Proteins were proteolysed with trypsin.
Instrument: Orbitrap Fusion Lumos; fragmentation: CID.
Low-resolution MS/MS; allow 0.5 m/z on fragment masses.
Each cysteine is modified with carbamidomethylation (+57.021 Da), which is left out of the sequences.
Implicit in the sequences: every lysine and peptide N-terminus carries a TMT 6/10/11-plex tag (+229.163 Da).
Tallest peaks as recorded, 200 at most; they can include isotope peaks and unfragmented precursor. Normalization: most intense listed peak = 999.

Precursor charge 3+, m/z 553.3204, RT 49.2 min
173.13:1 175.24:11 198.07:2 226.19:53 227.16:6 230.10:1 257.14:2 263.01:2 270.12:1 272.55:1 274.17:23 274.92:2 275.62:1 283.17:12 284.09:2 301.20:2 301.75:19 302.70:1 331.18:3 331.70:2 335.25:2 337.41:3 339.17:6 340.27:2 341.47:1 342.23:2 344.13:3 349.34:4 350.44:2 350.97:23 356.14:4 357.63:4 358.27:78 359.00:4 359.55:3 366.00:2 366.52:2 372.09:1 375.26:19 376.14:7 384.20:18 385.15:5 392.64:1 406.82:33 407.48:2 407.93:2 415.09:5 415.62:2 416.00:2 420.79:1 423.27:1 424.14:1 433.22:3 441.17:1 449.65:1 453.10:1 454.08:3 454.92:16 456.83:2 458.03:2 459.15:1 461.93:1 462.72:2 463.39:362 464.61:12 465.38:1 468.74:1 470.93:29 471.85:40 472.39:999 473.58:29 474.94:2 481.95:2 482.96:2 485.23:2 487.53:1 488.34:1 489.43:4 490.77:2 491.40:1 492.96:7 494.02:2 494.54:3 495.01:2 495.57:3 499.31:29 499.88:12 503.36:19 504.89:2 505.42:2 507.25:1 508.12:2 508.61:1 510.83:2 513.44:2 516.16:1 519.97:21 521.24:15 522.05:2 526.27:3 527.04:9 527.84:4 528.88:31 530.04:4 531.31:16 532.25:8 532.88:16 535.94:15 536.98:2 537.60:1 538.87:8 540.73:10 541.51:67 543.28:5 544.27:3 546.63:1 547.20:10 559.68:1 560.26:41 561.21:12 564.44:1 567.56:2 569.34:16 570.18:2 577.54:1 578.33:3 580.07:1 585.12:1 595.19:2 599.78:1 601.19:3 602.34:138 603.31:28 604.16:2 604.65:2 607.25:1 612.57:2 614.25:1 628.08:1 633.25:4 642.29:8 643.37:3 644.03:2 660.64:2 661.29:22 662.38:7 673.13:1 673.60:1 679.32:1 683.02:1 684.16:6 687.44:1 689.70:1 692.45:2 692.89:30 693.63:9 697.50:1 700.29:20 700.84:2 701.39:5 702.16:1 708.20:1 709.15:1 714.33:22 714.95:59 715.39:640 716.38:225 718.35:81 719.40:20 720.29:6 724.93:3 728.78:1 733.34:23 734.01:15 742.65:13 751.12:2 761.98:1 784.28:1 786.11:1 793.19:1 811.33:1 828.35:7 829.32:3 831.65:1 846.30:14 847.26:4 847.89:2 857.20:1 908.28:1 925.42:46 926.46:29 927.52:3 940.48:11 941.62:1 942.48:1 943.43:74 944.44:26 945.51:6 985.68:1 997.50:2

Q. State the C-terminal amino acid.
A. Arginine, written R.

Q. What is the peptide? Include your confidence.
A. TTVALPQGTGQTVR (prob. 99%)

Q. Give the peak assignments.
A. y2 274.17, y9-H2O++ 463.39, b7++ 470.93, y9++ 472.39, b8++ 499.31, y10++ 528.88, y5 560.26, y5 isotope 561.21, b4 602.34, b4 isotope 603.31, y6 661.29, y6 isotope 662.38, b12++ 692.89, y7-H2O 700.29, b5 715.39, b5 isotope 716.38, y7 718.35, y7 isotope 719.40, b13-H2O++ 733.34, y9-H2O 925.42, y9 943.43, y9 isotope 944.44

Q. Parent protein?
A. Ribosomal protein (rpl1, B1X4C8), residues 60 to 73.